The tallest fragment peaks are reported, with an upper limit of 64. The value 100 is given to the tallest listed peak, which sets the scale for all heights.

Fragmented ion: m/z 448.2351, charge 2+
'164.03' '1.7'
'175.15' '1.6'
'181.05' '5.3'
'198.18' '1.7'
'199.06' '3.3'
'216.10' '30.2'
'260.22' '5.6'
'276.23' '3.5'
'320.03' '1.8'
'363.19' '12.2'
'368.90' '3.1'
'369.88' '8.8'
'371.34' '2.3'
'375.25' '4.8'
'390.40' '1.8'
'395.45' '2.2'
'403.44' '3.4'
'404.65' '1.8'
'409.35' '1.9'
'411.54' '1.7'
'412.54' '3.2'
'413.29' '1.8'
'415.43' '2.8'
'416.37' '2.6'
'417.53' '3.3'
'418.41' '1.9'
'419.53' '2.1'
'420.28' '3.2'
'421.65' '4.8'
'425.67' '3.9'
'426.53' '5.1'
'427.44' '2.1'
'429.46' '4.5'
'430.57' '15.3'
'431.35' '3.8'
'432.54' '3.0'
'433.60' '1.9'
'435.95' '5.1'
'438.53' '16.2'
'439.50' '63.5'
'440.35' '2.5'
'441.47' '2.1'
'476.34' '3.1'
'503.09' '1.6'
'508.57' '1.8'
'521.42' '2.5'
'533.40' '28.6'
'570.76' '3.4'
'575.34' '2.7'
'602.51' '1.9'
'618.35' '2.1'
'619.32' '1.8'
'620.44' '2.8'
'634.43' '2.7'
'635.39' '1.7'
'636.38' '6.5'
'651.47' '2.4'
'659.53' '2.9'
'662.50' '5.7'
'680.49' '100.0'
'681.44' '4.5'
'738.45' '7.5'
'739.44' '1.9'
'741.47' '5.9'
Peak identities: 175.15 is y1; 276.23 is y2; 375.25 is y3; 476.34 is y4; 533.40 is y5; 680.49 is y6; 216.10 is b2; 363.19 is b3; 420.28 is b4; 521.42 is b5; 620.44 is b6; 662.50 is y6-18; 199.06 is b2-17; 439.50 is parent-18^2; 681.44 is y6 13C
Top hit: SQFGTVTR - almost certain, 99%
Modified residues: none
Molecular formula: C38H62N12O13
Precursor error: -0.3 ppm
Matched intensity: 60%
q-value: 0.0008
Protein match: MKI67 FHA domain-interacting nucleolar phosphoprotein (NIFK, Q9BYG3)
Species: Homo sapiens
Neutral mass: 894.456 Da
Specificity: one end was not made by the enzyme
Stretches of unproven order: S1-Q2

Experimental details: Origin (species): Homo sapiens. The sample: strain: HEK293T; material: cells; treatment: bait: MALAT1-targeting guide RNA; method: CARPID proximity labelling, LC-MS/MS. Digestion of the proteins employed trypsin. MS2 resolution: low (0.5 m/z tolerance).